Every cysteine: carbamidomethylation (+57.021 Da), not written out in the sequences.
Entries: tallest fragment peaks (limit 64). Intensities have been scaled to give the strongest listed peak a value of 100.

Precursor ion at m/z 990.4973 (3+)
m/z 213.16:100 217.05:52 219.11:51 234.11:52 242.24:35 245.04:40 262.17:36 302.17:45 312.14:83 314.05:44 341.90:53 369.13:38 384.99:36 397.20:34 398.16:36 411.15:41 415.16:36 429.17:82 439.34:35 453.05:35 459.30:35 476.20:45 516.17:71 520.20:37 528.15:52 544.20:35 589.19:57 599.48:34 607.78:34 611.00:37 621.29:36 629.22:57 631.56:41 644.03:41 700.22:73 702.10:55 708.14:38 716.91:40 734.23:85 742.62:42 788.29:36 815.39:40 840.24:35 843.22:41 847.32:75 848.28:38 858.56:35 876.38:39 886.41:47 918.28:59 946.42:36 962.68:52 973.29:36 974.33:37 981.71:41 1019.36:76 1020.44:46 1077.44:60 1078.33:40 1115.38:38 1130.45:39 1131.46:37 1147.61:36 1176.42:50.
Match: VIDTLGEDFTGLSFANLVDFDALFGHR 99%
Modifications: none
Elemental formula: C136H201N33O42
Precursor error: +3.2 ppm
Share of listed intensity explained: 25%
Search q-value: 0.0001
Protein match: Phosphopentomutase (drm, P46353)
Position in protein: 268-294
Taxon: Bacillus subtilis
Order taken from the database: V1-I2, D3-T4, L5-D8, F9-L17, D19-F20, H26-R27
Fragment ions:
  213.16 b(2)
  312.14 y(2)
  369.13 y(3)
  429.17 b(4)
  516.17 y(4)
  629.22 y(5)
  700.22 y(6)
  815.39 y(7)
  843.22 b(8)
  1077.44 y(9)
  1078.33 y(9) isotope
  1176.42 y(10)

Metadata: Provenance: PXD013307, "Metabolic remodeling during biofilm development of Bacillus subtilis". Taxon: Bacillus subtilis subsp. subtilis NCIB 3610 = ATCC 6051 = DSM 10. Experimental condition: strain: NCIB 3610; material: pellicle biofilm cells; time: 28 h. The protease used was trypsin. The fragmentation method was HCD. Fragment tolerance: 0.5 m/z.